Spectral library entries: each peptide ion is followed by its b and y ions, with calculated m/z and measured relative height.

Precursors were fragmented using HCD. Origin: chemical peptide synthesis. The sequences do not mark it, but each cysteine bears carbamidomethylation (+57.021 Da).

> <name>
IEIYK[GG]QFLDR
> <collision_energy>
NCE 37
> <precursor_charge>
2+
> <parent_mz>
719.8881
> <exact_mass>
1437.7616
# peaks
175.119, 48 "y_1"
243.134, 100 "b_2"
290.146, 16 "y_2"
356.218, 10 "b_3"
403.230, 17 "y_3"
460.751, 6 "y_6++"
519.281, 9 "b_4"
542.283, 11 "y_7++"
550.298, 35 "y_4"
678.357, 67 "y_5"
920.495, 66 "y_6"
1083.558, 91 "y_7"
1196.642, 51 "y_8"
1325.685, 15 "y_9"

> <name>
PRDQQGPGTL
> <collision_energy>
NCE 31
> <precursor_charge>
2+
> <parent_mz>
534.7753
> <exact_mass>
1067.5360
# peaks
132.102, 13 "y_1"
233.150, 24 "y_2"
254.161, 11 "b_2"
313.156, 13 "b_5++"
341.667, 11 "b_6++"
387.224, 23 "y_4"
390.193, 5 "b_7++"
418.704, 16 "b_8++"
444.245, 10 "y_5"
469.228, 19 "b_9++"
497.247, 13 "b_4"
625.305, 61 "b_5"
682.327, 100 "b_6"
836.401, 43 "b_8"
937.449, 18 "b_9"

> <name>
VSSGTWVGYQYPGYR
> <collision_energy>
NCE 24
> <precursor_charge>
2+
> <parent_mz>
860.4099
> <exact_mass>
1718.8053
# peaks
175.119, 3 "y_1"
187.108, 2 "b_2"
395.204, 3 "y_3"
432.209, 4 "b_5"
492.257, 42 "y_4"
618.288, 16 "b_6"
644.809, 3 "y_10++"
655.320, 21 "y_5"
717.357, 12 "b_7"
767.360, 4 "y_13++"
774.378, 2 "b_8"
783.378, 15 "y_6"
810.876, 3 "y_14++"
937.441, 2 "b_9"
946.442, 13 "y_7"
1003.463, 100 "y_8"
1065.500, 3 "b_10"
1102.532, 39 "y_9"
1228.563, 5 "b_11"
1288.611, 19 "y_10"
1389.659, 3 "y_11"
1446.680, 3 "y_12"
1533.712, 2 "y_13"

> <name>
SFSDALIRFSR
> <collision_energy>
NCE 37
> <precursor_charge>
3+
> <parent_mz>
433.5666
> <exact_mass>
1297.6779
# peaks
175.119, 18 "y_1"
235.108, 10 "b_2"
262.151, 5 "y_2"
283.164, 2 "y_4++"
339.706, 4 "y_5++"
396.248, 6 "y_6++"
409.219, 14 "y_3"
431.767, 100 "y_7++"
489.280, 13 "y_8++"
532.796, 78 "y_9++"
565.320, 1 "y_4"
606.330, 5 "y_10++"
678.405, 1 "y_5"
890.473, 2 "b_8"

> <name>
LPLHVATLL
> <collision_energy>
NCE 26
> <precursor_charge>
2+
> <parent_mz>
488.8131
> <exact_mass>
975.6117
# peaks
132.102, 48 "y_1"
211.144, 5 "b_2"
245.186, 48 "y_2"
316.200, 2 "b_6++"
324.228, 2 "b_3"
346.234, 5 "y_3"
366.724, 21 "b_7++"
417.271, 2 "y_4"
423.266, 15 "b_8++"
432.271, 12 "y_8++"
461.287, 5 "b_4"
560.355, 9 "b_5"
631.393, 14 "b_6"
653.398, 2 "y_6"
732.440, 100 "b_7"
766.482, 6 "y_7"
845.524, 52 "b_8"
863.535, 15 "y_8"

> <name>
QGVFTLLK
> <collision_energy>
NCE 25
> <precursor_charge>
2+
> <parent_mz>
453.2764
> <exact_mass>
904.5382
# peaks
147.113, 60 "y_1"
186.087, 9 "b_2"
260.197, 41 "y_2"
285.156, 12 "b_3"
311.202, 21 "y_5++"
360.736, 9 "y_6++"
373.281, 35 "y_3"
474.329, 100 "y_4"
621.397, 90 "y_5"
646.356, 1 "b_6"
720.465, 15 "y_6"
759.440, 2 "b_7"
777.487, 15 "y_7"